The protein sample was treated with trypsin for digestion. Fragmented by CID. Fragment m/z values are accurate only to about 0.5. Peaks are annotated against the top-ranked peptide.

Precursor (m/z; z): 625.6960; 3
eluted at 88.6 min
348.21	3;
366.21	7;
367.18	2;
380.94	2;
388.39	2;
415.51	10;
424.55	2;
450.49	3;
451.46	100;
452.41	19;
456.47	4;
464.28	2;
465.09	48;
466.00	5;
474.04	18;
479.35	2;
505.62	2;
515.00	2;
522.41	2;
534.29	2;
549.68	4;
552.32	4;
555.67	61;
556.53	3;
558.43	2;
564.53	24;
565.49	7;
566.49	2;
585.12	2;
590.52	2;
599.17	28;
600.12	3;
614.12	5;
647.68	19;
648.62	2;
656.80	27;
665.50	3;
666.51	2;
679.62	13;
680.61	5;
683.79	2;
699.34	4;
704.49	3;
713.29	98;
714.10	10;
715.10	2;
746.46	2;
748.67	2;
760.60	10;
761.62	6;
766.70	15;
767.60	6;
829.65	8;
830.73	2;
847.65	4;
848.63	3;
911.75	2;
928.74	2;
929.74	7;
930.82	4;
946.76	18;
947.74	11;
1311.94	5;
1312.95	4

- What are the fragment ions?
  451.46  y1 +K[TMTpro]
564.53  y2 +I
679.62  y3 +D
766.70  y4 +S
929.74  y5 +Y
760.60  b5
847.65  b6 +S
424.55  b6 2+
946.76  b7 +V
474.04  b7 2+
555.67  b8 2+ +Y
599.17  b9 2+ +S
1311.94  b10 +D
656.80  b10 2+
713.29  b11 2+ +I
748.67  y4-H2O
911.75  y5-H2O
829.65  b6-H2O
928.74  b7-H2O
465.09  b7-H2O 2+
415.51  b6-H2O 2+ or b2-H2O
647.68  b10-H2O 2+ or b4
452.41  y1 isotope
565.49  y2 isotope
680.61  y3 isotope
761.62  b5 isotope
767.60  y4 isotope
830.73  b6-H2O isotope
848.63  b6 isotope
930.82  y5 isotope
947.74  b7 isotope
1312.95  b10 isotope

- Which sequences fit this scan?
  [TMTpro]-AGDVISVYSDIK[TMTpro] (prob. 0.99)

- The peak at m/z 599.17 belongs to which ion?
  The annotation at m/z 599.17 is b9 2+, which stands for the first 9 residues (AGDVISVYS), charge 2+.

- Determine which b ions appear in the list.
  b5, b6, b7, b8, b9, b10 and b11.

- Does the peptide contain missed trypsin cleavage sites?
  No, none.